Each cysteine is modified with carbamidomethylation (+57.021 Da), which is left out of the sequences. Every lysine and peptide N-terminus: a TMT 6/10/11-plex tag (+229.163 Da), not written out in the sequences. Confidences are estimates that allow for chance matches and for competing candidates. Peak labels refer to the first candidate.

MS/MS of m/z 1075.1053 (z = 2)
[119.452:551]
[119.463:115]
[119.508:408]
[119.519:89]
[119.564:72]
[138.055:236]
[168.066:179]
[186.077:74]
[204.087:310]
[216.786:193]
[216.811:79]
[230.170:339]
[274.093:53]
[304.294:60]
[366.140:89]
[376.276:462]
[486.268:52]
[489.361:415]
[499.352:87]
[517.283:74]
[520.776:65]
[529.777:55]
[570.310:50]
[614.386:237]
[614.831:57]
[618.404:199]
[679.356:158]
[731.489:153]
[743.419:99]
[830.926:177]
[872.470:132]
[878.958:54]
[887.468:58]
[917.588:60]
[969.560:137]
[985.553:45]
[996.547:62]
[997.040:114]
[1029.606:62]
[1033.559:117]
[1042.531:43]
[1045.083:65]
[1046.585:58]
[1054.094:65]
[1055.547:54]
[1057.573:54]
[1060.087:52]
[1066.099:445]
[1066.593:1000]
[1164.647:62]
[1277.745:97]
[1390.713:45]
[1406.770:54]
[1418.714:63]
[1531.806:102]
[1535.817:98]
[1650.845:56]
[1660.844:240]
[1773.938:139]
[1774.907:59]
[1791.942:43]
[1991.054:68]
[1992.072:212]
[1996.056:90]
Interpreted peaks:
376.276	y1
489.361	y2
618.404	y3
731.489	y4
917.588	y6
1164.647	y8
1277.745	y9
1406.770	y10
1535.817	y11
1650.845	y12
499.352	b2
614.386	b3
743.419	b4
872.470	b5
985.553	b6
1418.714	b10
1531.806	b11
1660.844	b12
830.926	b12++
1773.938	b13
887.468	b13++
1055.547	b7-NH3
878.958	b13-NH3++
1390.713	a10
1066.099	precursor-H2O++
1066.593	precursor-NH3++
230.170	whole tag
Call: IRDEELSCSVLELK (secure)
Mods: only the fixed ones; Backbone bonds with an ion: 10 of 13; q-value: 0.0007; Protein: Serine protease inhibitor A3K (Serpina3k, P05545); Protein positions: 250-263; Species: Rattus norvegicus; Termini: one end was not made by the enzyme; Residues whose order the peaks leave open: I1-R2, S7-C8, S9-V10

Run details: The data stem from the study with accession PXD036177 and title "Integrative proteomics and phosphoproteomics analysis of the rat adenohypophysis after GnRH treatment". The sample was prepared from Rattus norvegicus. The digesting enzyme was trypsin. The measurements used Q Exactive HF as the mass spectrometer and HCD for fragmentation.